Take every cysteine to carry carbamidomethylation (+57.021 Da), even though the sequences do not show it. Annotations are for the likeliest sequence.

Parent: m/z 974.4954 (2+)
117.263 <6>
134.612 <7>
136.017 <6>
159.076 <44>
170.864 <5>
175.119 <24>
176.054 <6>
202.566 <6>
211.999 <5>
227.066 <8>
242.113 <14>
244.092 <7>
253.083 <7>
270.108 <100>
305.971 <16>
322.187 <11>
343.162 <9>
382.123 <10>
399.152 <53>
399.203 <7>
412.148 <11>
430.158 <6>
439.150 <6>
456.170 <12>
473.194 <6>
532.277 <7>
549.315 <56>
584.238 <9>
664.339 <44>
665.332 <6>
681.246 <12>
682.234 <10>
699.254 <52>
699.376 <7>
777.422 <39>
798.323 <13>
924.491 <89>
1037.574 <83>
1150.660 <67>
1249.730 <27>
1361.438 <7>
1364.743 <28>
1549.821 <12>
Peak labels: y1 (175.119); a2 (242.113); internal QD (244.092); b2-NH3 (253.083); b2 (270.108); y2 (322.187); internal QDV (343.162); b3-NH3 (382.123); b3 (399.152); internal EGQD (430.158); b4-NH3 (439.150); b4 (456.170); y4 (549.315); b5 (584.238); y5 (664.339); b6-H2O (681.246); b6-NH3 (682.234); b6 (699.254); y6 (777.422); b7 (798.323); y7 (924.491); y8 (1037.574); y9 (1150.660); y10 (1249.730); y11 (1364.743); y13 (1549.821)
Candidates:
* (+26.02)-DQEGQDVLLFIDNIFR, probable, 85%
PTMs: an acetaldehyde adduct on the N-terminus
Monoisotopic mass: 1946.9738 Da
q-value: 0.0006
Protein's organism: Homo sapiens
Observed mass: 1946.976 Da

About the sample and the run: The material is from Homo sapiens. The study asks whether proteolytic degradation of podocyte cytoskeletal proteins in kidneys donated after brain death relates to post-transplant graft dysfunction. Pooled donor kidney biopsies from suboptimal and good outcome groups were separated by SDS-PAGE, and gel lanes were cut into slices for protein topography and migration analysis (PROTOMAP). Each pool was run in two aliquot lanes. Sample conditions: run type: fraction series; material: kidney cortex biopsy, pooled; fraction: gel slice 13. Enzyme: trypsin. The data come from Q Exactive HF.